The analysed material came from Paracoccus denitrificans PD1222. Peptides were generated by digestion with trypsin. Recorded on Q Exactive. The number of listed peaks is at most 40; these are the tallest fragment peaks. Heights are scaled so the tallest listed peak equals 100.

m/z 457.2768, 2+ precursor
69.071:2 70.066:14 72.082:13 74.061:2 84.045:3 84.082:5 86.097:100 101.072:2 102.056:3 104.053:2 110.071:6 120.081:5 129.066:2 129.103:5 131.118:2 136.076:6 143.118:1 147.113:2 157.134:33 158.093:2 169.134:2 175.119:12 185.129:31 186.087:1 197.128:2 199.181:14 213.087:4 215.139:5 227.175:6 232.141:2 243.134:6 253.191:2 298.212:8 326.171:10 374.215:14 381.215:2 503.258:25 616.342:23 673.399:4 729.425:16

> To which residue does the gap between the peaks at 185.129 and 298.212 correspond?
For a gap of 113.083, the match is leucine or isoleucine (L/I), with residue mass 113.084.

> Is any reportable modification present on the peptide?
No, none to report.

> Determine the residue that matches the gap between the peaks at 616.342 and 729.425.
They sit 113.083 apart, and that matches leucine or isoleucine (L/I) (residue mass 113.084).

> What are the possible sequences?
ALLIEGAAR
How sure: very strong, 99%

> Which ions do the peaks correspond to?
imm. L/I = 86.10, a2 = 157.13, b2 = 185.13, y5 = 503.26, y6 = 616.34, y7 = 729.43, internal LL-CO = 199.18, y4 = 374.22, y1 = 175.12, b3 = 298.21, internal IE = 243.13, internal LL = 227.18, internal IE-CO = 215.14, imm. E = 102.06, imm. E-H2O = 84.05, internal GA = 129.07, internal GA-CO = 101.07, y1-NH3 = 158.09

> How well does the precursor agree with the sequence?
Referenced to the computed m/z of 457.2769, the error is -0.2 ppm.

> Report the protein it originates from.
Precorrin-3B synthase (Pden_2533, A1B526), residues 278 to 286.

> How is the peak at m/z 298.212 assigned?
The peak at m/z 298.212 is assigned to b3, which represents the first 3 residues (ALL), charge 1+.